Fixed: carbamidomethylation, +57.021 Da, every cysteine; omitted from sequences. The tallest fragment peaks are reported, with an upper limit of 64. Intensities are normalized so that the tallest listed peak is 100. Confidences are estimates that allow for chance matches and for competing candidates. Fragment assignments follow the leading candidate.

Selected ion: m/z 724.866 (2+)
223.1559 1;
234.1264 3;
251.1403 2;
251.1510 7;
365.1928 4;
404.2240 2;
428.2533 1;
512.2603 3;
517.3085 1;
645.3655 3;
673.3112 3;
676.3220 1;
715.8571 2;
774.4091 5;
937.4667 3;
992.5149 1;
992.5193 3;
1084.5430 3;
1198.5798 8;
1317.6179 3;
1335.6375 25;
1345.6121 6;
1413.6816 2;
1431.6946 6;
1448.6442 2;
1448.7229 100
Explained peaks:
404.2240  y4
517.3085  y5
645.3655  y6
774.4091  y7
937.4667  y8
1084.5430  y9
1198.5798  y10
1335.6375  y11
251.1510  b2
365.1928  b3
512.2603  b4
1317.6179  y11-H2O
223.1559  a2
715.8571  p-H2O²⁺
1448.7229  p
Best candidate: IHNFYEQLTGAR
Estimated probability: 99%
Formula: C65H97N19O19
Bonds covered: 8 of 11
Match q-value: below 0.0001
Taxon: Akkermansia muciniphila
Precursor neutral mass: 1447.717 Da

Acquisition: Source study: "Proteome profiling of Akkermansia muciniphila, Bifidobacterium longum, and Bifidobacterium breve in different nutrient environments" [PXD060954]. The sample analysed here came from Akkermansia muciniphila ATCC BAA-835. Conditions of this sample: strain: ATCC BAA-835; treatment: monoculture; medium: BHI base medium; material: cell pellet; time: 24 h. Enzymatic digestion was performed using trypsin. The measurements were made on timsTOF Pro.